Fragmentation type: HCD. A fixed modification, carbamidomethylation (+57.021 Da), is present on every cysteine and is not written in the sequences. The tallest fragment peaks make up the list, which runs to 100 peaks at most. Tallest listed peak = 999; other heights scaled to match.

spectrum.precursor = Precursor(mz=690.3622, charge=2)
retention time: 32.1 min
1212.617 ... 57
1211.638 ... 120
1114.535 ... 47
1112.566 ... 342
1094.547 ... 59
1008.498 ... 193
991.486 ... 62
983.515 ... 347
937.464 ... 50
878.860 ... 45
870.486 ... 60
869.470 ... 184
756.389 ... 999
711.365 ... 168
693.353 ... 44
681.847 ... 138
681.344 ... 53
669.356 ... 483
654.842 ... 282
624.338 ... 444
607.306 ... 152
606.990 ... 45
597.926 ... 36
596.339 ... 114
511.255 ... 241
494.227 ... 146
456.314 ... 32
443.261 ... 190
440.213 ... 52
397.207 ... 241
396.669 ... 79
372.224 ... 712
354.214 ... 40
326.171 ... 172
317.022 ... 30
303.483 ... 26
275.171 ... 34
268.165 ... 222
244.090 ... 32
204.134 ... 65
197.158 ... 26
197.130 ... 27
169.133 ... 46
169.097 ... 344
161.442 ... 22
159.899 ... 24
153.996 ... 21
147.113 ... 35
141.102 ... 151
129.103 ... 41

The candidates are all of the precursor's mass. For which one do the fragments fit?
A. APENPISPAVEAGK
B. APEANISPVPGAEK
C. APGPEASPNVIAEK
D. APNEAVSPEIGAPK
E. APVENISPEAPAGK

Option E. How many b and y ions does each candidate match? 6 for A, 4 for B, 4 for C, 6 for D and 20 for E.

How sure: 99%
What each peak is: [(147.113, "y1"), (204.134, "y2"), (275.171, "y3"), (372.224, "y4"), (443.261, "y5"), (669.356, "y7"), (756.389, "y8"), (869.470, "y9"), (983.515, "y10"), (1112.566, "y11"), (1211.638, "y12"), (654.842, "y13^2"), (169.097, "b2"), (268.165, "b3"), (397.207, "b4"), (511.255, "b5"), (624.338, "b6"), (711.365, "b7"), (937.464, "b9"), (1008.498, "b10"), (129.103, "y1-H2O"), (354.214, "y4-H2O"), (1094.547, "y11-H2O"), (494.227, "b5-NH3"), (607.306, "b6-NH3"), (693.353, "b7-H2O"), (141.102, "a2"), (596.339, "a6"), (681.847, "parent-NH3^2"), (169.133, "PV-CO internal"), (197.130, "PV internal"), (244.090, "EN internal"), (326.171, "PVE internal"), (440.213, "PVEN internal")]